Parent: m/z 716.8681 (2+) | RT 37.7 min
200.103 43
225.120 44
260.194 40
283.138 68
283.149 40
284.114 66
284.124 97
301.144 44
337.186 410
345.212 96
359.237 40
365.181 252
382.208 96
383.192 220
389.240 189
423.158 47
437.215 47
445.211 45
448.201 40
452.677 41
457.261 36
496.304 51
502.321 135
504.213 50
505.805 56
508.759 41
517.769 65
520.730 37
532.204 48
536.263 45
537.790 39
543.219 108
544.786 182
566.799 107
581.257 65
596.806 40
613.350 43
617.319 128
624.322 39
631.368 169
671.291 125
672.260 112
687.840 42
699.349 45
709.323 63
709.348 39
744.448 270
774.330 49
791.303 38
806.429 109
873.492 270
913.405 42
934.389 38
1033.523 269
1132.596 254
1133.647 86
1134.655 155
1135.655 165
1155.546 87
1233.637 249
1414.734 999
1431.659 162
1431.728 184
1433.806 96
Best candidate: QATVC[Carbamidomethyl]ELELELK
Conf.: 99%
Runners-up: none
Mods: carbamidomethylation on C5
Formula: C61H105N15O22S
Mass error: -4.4 ppm
Explained intensity: 43%
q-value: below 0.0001
From protein: Triphosphate tunnel metalloenzyme family protein (CCNA_03637, A0A0H3CDM4)
Protein positions: 161-172
Protein's organism: Caulobacter vibrioides
Assignments:
200.103 43 b2
225.120 44 ?
260.194 40 y2
283.138 68 b3-H2O
283.149 40 ?
284.114 66 ?
284.124 97 b3-NH3
301.144 44 ?
337.186 410 ?
345.212 96 ?
359.237 40 ?
365.181 252 ?
382.208 96 b4-H2O
383.192 220 b4-NH3
389.240 189 y3
423.158 47 ?
437.215 47 ?
445.211 45 ?
448.201 40 ?
452.677 41 ?
457.261 36 ?
496.304 51 ?
502.321 135 y4
504.213 50 ?
505.805 56 ?
508.759 41 y8-NH3++
517.769 65 ?
520.730 37 ?
532.204 48 internal-C[Carbamidomethyl]ELE
536.263 45 ?
537.790 39 ?
543.219 108 b5-NH3
544.786 182 ?
566.799 107 y9++
581.257 65 ?
596.806 40 ?
613.350 43 y5-H2O
617.319 128 y10++
624.322 39 ?
631.368 169 y5
671.291 125 b6-H2O
672.260 112 b6-NH3
687.840 42 ?
699.349 45 ?
709.323 63 ?
709.348 39 ?
744.448 270 y6
774.330 49 ?
791.303 38 ?
806.429 109 ?
873.492 270 y7
913.405 42 b8-H2O
934.389 38 ?
1033.523 269 y8
1132.596 254 y9
1133.647 86 ?
1134.655 155 ?
1135.655 165 ?
1155.546 87 b10-H2O
1233.637 249 y10
1414.734 999 ?
1431.659 162 ?
1431.728 184 ?
1433.806 96 ?

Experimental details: Taxonomy: Caulobacter vibrioides NA1000. The sample: strain: NA1000; material: whole cells. Protease: trypsin. Mass spectrometer: timsTOF Pro.